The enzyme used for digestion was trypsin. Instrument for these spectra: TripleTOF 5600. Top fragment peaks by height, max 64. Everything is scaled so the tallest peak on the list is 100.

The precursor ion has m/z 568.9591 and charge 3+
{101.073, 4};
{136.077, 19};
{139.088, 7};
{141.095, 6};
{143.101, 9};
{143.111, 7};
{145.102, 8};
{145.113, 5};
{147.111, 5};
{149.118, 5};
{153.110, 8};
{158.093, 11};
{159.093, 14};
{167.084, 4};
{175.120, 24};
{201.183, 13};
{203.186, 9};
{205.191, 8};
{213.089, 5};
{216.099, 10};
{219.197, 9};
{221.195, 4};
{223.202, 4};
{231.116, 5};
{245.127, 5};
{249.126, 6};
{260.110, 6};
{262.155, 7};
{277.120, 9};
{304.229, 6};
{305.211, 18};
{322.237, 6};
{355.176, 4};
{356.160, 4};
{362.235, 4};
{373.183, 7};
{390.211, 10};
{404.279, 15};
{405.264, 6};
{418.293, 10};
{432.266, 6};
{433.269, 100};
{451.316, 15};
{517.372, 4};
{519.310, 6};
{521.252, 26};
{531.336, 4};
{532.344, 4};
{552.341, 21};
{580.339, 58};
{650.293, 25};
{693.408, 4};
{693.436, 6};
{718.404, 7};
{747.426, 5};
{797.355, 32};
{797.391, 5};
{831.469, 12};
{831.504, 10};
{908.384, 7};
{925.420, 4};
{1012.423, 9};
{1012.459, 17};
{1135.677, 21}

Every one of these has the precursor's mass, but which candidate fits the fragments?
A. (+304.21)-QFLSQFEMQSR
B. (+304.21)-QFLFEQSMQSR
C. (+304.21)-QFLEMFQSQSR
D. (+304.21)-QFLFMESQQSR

A

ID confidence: firm, 99%
Fragment annotation: [(175.120, "y1+"), (262.155, "y2+"), (390.211, "y3+"), (521.252, "y4+"), (650.293, "y5+"), (797.355, "y6+"), (925.420, "y7+"), (1012.459, "y8+"), (433.269, "b1+"), (580.339, "b2+"), (693.436, "b3+"), (158.093, "y1-NH3+"), (245.127, "y2-NH3+"), (373.183, "y3-NH3+"), (908.384, "y7-NH3+"), (552.341, "a2+"), (216.099, "int SQ"), (249.126, "int FE-CO"), (260.110, "int MQ"), (277.120, "int FE"), (101.073, "imm. Q")]